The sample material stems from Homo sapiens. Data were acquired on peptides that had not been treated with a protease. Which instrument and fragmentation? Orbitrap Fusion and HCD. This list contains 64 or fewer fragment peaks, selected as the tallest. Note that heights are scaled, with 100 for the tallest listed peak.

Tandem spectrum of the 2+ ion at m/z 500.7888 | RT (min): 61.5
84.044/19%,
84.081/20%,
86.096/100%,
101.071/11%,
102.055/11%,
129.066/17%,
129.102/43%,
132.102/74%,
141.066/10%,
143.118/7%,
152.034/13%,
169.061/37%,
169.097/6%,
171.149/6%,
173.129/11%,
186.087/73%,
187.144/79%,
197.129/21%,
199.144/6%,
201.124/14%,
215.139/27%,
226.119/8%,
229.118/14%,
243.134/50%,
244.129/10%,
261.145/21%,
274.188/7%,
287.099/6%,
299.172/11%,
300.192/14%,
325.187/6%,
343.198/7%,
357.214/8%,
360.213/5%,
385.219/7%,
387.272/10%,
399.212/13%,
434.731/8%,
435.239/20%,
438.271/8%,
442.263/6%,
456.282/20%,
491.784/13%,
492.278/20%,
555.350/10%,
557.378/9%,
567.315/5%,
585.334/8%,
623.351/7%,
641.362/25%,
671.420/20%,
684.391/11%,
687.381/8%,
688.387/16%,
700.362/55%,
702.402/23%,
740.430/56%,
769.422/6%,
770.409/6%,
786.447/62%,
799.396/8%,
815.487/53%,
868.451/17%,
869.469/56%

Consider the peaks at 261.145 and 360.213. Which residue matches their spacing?
Gap of 99.068 observed, consistent with residue mass 99.068 for valine (V).

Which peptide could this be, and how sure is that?
GQLDKVVEL
Est. probability: 99%
Alternatives: none in contention

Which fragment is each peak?
132.102 (y1) | 261.145 (y2) | 360.213 (y3) | 702.402 (y6) | 815.487 (y7) | 186.087 (b2) | 299.172 (b3) | 641.362 (b6) | 740.430 (b7) | 869.469 (b8) | 435.239 (b8^2) | 243.134 (y2-H2O) | 684.391 (y6-H2O) | 169.061 (b2-NH3) | 623.351 (b6-H2O) | 491.784 (parent-H2O^2) | 492.278 (parent-NH3^2) | 171.149 (int. VV-CO) | 199.144 (int. VV) | 201.124 (int. LD-CO) | 229.118 (int. LD) | 244.129 (int. DK) | 343.198 (int. DKV) | 357.214 (int. LDK) | 442.263 (int. DKVV) | 456.282 (int. LDKV) | 84.044 (imm. E-H2O) | 84.081 (imm. K-NH3) | 86.096 (imm. L/I) | 101.071 (imm. Q) | 102.055 (imm. E)